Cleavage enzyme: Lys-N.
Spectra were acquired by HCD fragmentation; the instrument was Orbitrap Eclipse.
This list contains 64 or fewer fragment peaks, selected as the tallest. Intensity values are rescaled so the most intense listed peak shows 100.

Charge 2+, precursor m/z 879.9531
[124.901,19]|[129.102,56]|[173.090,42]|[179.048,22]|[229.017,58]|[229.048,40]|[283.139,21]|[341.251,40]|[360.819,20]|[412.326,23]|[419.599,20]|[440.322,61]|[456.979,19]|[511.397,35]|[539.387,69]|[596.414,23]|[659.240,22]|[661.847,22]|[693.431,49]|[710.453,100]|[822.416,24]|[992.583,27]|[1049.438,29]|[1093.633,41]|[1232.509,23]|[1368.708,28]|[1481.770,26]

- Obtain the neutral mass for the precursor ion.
  Neutral mass: 1757.892 Da; formula: (m/z − 1.00728) × 2.

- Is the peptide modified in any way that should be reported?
  Affirmative: deamidation on N12 and carbamidomethylation on C13.

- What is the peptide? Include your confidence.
  KVIVVGNPANTN[Deamidated]C[Carbamidomethyl]LTAS (confidence 0.95)

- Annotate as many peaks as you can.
  y(10)+ at 1049.438 | b(3)+ at 341.251 | b(4)+ at 440.322 | b(5)+ at 539.387 | b(6)+ at 596.414 | b(7)+ at 710.453 | b(10)+ at 992.583 | b(11)+ at 1093.633 | b(13)+ at 1368.708 | b(14)+ at 1481.770 | b(7)-NH3+ at 693.431 | a(4)+ at 412.326 | a(5)+ at 511.397 | internal TA at 173.090 | internal NPA at 283.139 | internal PANTN[Deamidated]C[Carbamidomethyl] at 659.240

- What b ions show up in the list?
  b3, b4, b5, b6, b7, b10, b11, b13 and b14.

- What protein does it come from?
  Malate dehydrogenase, cytoplasmic (MDH1, P40925), residues 125 to 141.

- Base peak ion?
  The peak at m/z 710.453 comes from b(7)+, that is, the first 7 residues (KVIVVGN), charge 1+.